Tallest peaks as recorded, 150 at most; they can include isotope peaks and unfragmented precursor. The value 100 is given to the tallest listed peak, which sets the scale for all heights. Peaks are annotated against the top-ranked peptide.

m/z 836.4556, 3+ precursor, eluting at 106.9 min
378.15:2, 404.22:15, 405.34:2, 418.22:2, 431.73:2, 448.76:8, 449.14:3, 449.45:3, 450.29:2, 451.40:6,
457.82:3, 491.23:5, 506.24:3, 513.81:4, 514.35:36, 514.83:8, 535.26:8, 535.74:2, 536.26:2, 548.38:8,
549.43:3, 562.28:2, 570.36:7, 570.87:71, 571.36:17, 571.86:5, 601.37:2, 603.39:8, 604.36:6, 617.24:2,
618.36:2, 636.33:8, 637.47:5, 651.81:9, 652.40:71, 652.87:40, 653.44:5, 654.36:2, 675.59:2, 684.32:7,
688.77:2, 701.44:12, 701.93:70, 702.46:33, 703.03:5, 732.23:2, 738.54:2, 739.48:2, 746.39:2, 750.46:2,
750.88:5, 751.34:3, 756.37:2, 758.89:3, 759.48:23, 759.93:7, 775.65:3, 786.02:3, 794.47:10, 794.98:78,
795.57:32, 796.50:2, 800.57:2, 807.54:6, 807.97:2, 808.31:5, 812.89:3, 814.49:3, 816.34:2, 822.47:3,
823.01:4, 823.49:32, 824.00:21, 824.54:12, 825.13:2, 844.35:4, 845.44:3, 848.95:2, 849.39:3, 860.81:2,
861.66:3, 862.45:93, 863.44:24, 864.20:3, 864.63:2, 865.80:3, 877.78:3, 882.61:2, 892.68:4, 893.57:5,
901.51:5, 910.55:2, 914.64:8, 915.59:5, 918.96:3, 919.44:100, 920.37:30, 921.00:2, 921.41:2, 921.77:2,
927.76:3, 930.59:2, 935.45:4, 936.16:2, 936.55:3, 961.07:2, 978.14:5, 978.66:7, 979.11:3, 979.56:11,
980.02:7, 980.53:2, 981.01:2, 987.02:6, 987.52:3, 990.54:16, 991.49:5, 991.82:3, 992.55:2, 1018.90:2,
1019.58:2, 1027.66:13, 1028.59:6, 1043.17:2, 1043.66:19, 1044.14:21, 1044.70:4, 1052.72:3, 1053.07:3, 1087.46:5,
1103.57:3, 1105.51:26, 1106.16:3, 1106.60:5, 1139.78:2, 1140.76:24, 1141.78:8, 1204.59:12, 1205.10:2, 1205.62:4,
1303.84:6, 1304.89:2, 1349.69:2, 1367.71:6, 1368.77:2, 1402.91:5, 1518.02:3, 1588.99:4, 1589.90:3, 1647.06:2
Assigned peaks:
404.22  y3
535.26  y4
636.33  y5
862.45  y7
919.44  y8
990.54  y9
1105.51  y10
1204.59  y11
1367.71  y12
684.32  y12²⁺
418.22  b1
603.39  b3
914.64  b6
1027.66  b7
514.35  b7²⁺
1140.76  b8
570.87  b8²⁺
1303.84  b9
652.40  b9²⁺
1402.91  b10
701.93  b10²⁺
759.48  b11²⁺
1588.99  b12
794.98  b12²⁺
823.49  b13²⁺
1043.66  b17-H2O²⁺
405.34  y3 M+1
863.44  y7 M+1
915.59  b6 M+1
920.37  y8 M+1
991.49  y9 M+1
1028.59  b7 M+1
1141.78  b8 M+1
1304.89  b9 M+1
1368.77  y12 M+1
1589.90  b12 M+1
Best match: [+304.2071]-IGQPTLLLYVDAGPETMTQR (confident)
PTMs: a TMTpro tag on the N-terminus
Precursor mass error: +0.9 ppm
Intensity explained: 60%
Measured neutral mass: 2506.345 Da
Residues the ladder does not order: G2-Q3, P4-L6, P14-E15, T18-R20

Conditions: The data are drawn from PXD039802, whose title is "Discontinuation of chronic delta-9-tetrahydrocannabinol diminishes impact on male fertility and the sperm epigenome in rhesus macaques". Sample source (organism): Macaca mulatta. Conditions of this sample: run type: fraction series; material: seminal fluid; mixed conditions: pre-THC, moderate THC, heavy THC and post-discontinuation samples plus pooled reference. Proteins were subjected to digestion with trypsin. Instrument for these spectra: Orbitrap Fusion. The fragment scans are low resolution (about ±0.5 m/z).